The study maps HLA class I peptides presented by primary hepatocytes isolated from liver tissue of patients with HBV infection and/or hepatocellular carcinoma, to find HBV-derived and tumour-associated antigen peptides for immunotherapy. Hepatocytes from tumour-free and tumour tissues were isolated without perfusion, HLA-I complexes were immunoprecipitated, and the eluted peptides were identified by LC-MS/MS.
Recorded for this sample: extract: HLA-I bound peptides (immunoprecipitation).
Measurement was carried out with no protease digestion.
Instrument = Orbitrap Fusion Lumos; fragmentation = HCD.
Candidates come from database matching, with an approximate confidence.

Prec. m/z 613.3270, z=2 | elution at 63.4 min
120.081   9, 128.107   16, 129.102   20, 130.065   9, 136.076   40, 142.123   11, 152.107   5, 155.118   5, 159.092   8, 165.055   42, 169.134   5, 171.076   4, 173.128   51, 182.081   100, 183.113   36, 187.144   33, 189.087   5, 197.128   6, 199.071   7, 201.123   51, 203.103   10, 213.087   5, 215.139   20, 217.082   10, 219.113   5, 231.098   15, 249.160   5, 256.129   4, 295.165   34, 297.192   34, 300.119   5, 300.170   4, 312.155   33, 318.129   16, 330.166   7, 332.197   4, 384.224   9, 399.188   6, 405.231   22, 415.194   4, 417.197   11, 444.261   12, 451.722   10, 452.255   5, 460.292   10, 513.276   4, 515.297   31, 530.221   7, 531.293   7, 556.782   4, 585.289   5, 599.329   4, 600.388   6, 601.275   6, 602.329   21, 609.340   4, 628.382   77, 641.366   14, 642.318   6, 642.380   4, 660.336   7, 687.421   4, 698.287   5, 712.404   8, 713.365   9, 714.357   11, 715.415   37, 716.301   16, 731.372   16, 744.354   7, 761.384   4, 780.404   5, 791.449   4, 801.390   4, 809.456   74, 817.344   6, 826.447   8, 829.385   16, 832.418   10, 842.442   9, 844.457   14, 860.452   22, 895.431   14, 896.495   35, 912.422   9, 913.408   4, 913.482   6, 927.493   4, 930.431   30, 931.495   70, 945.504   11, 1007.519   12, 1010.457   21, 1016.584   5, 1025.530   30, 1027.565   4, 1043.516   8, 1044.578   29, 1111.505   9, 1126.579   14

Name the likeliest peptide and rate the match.
* VTESPAKFALY | 0.99

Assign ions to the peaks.
182.08 y1 | 295.17 y2 | 513.28 y4 | 641.37 y5 | 712.40 y6 | 809.46 y7 | 405.23 y7^2+ | 896.50 y8 | 1025.53 y9 | 1126.58 y10 | 201.12 b2 | 330.17 b3 | 417.20 b4 | 585.29 b6 | 860.45 b8 | 931.50 b9 | 1044.58 b10 | 1007.52 y9-18 | 183.11 b2-18 | 312.16 b3-18 | 399.19 b4-18 | 842.44 b8-18 | 913.48 b9-18 | 173.13 a2 | 1016.58 a10 | 189.09 internal ES-28 | 199.07 internal ES-18 | 203.10 internal TE-28 | 213.09 internal TE-18 | 217.08 internal ES | 219.11 internal FA | 231.10 internal TE | 256.13 internal SPA | 297.19 internal PAK | 300.12 internal TES-18 | 318.13 internal TES | 332.20 internal FAL | 384.22 internal SPAK | 444.26 internal PAKF | 460.29 internal KFAL | 515.30 internal PAKFA | 628.38 internal PAKFAL | 120.08 immonium F | 136.08 immonium Y

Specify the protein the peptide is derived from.
Ras association domain-containing protein 3 (RASSF3, Q86WH2), residues 134 to 144.

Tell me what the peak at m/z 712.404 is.
m/z 712.404 is due to y6, that is, the last 6 residues (AKFALY), charge 1+.

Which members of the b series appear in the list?
b2, b3, b4, b6, b8, b9 and b10.